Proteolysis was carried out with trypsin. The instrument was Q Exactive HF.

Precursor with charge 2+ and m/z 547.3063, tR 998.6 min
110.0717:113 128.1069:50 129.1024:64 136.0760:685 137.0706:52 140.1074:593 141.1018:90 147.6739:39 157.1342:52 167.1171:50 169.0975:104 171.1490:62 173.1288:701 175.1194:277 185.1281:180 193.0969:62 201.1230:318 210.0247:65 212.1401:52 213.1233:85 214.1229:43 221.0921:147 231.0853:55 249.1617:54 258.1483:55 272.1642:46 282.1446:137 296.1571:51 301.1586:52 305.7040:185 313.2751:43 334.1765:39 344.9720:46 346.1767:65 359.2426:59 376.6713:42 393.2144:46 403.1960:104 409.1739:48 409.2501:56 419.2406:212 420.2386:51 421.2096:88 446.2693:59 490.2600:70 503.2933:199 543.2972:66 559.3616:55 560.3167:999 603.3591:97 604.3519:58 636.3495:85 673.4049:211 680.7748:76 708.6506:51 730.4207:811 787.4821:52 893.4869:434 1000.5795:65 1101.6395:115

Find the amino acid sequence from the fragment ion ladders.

The 2+ precursor ion, m/z 547.3063, has neutral mass 1092.598 Da.

y series, C-terminal residue first, counted from water plus a proton (19.018):
y1 175.1194: +156.1016 = R
y 359.2426: +184.1232 = a gap that may be A + L/I (this step gives no order)
y 446.2693: +87.0267 = S
y 503.2933: +57.0240 = G
y 560.3167: +57.0234 = G
y 673.4049: +113.0882 = L/I
y 730.4207: +57.0158 = G
y 893.4869: +163.0662 = Y
Going from the last y ion to the whole peptide (MH+): 200.12 = a gap that may be L/I + S, or T + V (this step gives no order)

b series, reading in from the N-terminus, initial value a proton (1.007):
b2 201.1230: +200.1157 = a gap that may be L/I + S, or T + V (this step gives no order)
b4 421.2096: +220.0866 = a gap that may be G + Y (this step gives no order)

These steps get as far as {200.1157}YGLGGS{184.1232}R, leaving the gaps open. Mass does not tell L from I, so L stands for either.

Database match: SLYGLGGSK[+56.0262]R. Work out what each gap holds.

Gap 200.1157 -> SL (200.116)
Gap 184.1232 -> K[+56.0262] (184.121)
Calculated mass 1092.593 Da; observed 1092.598 Da.

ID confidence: very likely
Peak assignments: 175.12 [y(1) +R], 359.24 [y(2) +K[+56.0262]], 446.27 [y(3) +S], 503.29 [y(4) +G], 560.32 [y(5) +G], 673.40 [y(6) +L], 730.42 [y(7) +G], 893.49 [y(8) +Y], 201.12 [b(2) +SL], 421.21 [b(4) +YG], 543.30 [y(5)-NH3], 346.18 [b(3)-H2O], 403.20 [b(4)-H2O], 173.13 [a(2)], 393.21 [a(4)], 193.10 [internal-YG-CO], 221.09 [internal-YG], 334.18 [internal-LYG], 136.08 [imm Y]